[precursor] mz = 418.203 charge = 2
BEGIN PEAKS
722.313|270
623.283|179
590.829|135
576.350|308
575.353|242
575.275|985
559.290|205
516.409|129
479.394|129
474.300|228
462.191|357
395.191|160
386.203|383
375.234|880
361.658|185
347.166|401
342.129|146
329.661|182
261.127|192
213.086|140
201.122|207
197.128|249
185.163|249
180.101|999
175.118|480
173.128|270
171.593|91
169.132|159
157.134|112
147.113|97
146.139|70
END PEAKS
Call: LM[+15.9949]LDGDR
Chance of being right: 0.99
Chemical formula: C33H58N10O13S; Monoisotopic mass: 834.3906 Da; Intensity explained: 42%; Backbone bonds with an ion: 5 of 6; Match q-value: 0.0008; Order not fixed by the main ion series: G5-D6
Peak annotations: 175.118: y1 | 347.166: y3 | 462.191: y4 | 575.275: y5 | 722.313: y6 | 361.658: y6^2 | 261.127: b2 | 329.661: y6-CH4SO^2 | 197.128: b2-CH4SO | 386.203: parent-CH4SO^2

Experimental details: Sample: Homo sapiens. The protein sample was treated with trypsin for digestion. Acquisition: HCD on Q Exactive HF.